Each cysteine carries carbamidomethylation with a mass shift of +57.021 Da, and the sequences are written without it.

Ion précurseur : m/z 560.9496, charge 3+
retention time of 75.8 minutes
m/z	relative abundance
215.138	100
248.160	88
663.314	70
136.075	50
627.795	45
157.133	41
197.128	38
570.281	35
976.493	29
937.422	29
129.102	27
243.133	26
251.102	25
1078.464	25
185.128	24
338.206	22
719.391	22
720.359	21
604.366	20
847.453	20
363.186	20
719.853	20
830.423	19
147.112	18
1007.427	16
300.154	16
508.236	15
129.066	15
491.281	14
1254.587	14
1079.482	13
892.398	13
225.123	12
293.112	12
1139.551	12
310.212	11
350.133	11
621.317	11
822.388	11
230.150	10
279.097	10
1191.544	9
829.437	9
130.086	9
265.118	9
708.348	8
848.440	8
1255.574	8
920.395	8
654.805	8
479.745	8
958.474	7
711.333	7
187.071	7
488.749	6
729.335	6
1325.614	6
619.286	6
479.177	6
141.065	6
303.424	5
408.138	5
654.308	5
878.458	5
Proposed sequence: EIIADYEQDLKDTK - high
Formula: C73H117N17O28; Precursor mass error: +0.9 ppm; Matched intensity: 78%; Bond coverage: 12 of 13; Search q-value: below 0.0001; Protein match: Iron hydroxamate-binding lipoprotein (BATR1942_19455, A0ABM5M3R6); Location: 168-181; Protein's organism: Bacillus atrophaeus; Neutral mass: 1679.827 Da; Order not shown by the fragments: E1-I2
Explained peaks:
ion	m/z
y1-18	129.102
y1-17	130.086
imm(Y)	136.075
y1	147.112
internal-IA-28	157.133
internal-IA	185.128
internal-AD	187.071
a2	215.138
b2-18	225.123
y2-18	230.150
b2	243.133
y2	248.160
internal-DY-28	251.102
internal-YE-28	265.118
internal-DY	279.097
internal-YE	293.112
internal-IAD	300.154
b3-18	338.206
internal-ADY	350.133
y3	363.186
internal-DYE	408.138
internal-ADYE	479.177
y8-18^2+	479.745
y8^2+	488.749
y4	491.281
y9^2+	570.281
y5	604.366
y10-17^2+	619.286
y10^2+	627.795
y11-18^2+	654.308
y11-17^2+	654.805
y11^2+	663.314
y6	719.391
y12^2+	719.853
y12^2+ isotope	720.359
y7-18	829.437
y7-17	830.423
y7	847.453
y8-18	958.474
y8	976.493
y9	1139.551
y10	1254.587
y11	1325.614

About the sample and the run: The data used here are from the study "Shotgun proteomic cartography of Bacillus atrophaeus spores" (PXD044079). In terms of species, the sample is from Bacillus atrophaeus ATCC 9372. Sample details: strain: ATCC 9372; material: spores; extract: SDS-PAGE single band, trypsin digest. The protease used was trypsin. The instrument in this experiment was Q Exactive HF.